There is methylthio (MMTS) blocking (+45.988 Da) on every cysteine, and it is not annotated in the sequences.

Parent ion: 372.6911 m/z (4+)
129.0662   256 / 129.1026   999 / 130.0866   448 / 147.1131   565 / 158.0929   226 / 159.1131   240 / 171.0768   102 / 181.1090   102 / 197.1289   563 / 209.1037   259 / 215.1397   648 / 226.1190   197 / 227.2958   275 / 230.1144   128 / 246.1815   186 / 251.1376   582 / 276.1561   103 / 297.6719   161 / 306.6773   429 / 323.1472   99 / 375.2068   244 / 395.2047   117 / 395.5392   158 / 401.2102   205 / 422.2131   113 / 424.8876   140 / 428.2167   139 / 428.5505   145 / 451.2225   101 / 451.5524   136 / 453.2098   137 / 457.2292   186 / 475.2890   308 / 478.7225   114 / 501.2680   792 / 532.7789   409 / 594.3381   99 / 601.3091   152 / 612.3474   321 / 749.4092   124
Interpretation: TNAHSVEHHTQVK - probable, 90%
PTMs: none
Molecular formula: C62H98N22O21
Theoretical neutral mass: 1486.7277 Da
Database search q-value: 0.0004
Measured neutral mass: 1486.735 Da
Peptide ends: one end was not made by the enzyme
Residues whose order the peaks leave open: T1-N2, S5-E7, T10-Q11
Fragment annotation: 129.1026 = y1-H2O | 147.1131 = y1 | 130.0866 = y1-NH3 | 306.6773 = y5++ | 532.7789 = y9++ | 612.3474 = y5 | 475.2890 = y4 | 375.2068 = y6++ | 401.2102 = y10+++ | 246.1815 = y2 | 297.6719 = y5-H2O++ | 601.3091 = y10++ | 424.8876 = y11+++ | 453.2098 = HSVE internal | 749.4092 = y6 | 395.2047 = AHSV internal | 323.1472 = NAH internal | 594.3381 = y5-H2O

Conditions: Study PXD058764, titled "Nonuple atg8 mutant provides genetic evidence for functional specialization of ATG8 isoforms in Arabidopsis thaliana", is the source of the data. The origin of the sample is Arabidopsis thaliana. The sample: strain: Col-0; material: seedlings, 7-day-old; extract: streptavidin pull-down of biotinylated proteins, on-bead trypsin digest. The digesting enzyme was trypsin. Mass spectrometer: Orbitrap Exploris 480. Fragmentation method: HCD.